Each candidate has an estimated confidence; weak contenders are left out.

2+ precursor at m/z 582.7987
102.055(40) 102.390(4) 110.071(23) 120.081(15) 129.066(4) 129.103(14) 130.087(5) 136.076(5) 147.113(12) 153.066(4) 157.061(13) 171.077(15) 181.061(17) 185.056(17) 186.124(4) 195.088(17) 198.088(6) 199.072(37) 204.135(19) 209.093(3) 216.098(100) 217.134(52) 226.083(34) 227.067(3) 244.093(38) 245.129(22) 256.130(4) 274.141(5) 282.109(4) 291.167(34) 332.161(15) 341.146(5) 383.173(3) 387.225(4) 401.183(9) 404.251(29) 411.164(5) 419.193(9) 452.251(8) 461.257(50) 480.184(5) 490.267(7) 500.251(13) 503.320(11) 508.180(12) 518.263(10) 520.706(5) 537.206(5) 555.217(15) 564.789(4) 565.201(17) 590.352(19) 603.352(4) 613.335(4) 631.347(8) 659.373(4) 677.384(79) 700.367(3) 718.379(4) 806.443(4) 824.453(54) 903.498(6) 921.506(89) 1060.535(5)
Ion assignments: a2+ (216.098); y9+ (921.506); y7+ (677.384); y8+ (824.453); int(PF-CO) (217.134); y9++ (461.257); immonium E (102.055); b2+ (244.093); b2-H2O+ (226.083); y3+ (291.167); y4+ (404.251); int(PF) (245.129); y6+ (590.352); y2+ (204.135); int(PFS) (332.161); immonium F (120.081); y1-H2O+ (129.103); y1+ (147.113); y5+ (503.320); int(PFSSV) (518.263); int(PFSS) (419.193); int(PFSSVL) (631.347); y9-H2O++ (452.251); y9-H2O+ (903.498); b3+ (341.146); y3-NH3+ (274.141); y1-NH3+ (130.087); y8-H2O+ (806.443); y2-H2O+ (186.124); y4-NH3+ (387.225); y7-H2O+ (659.373); b2-NH3+ (227.067)
Possible sequences:
1) NEPFSSVLSGK: almost certain, 99%
Theoretical neutral mass: 1163.5823 Da
Error: +0.5 ppm
Intensity explained: 73%
Bonds covered: 9 of 10
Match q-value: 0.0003
Source protein: Complement factor H-related 1 (Cfhr1, Q61406)
Neutral mass: 1163.583 Da
Order not fixed by the main ion series: N1-E2

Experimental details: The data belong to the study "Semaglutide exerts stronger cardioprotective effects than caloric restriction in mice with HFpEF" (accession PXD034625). Biological source: Mus musculus. Proteins were proteolysed with trypsin. Spectra were acquired by HCD fragmentation.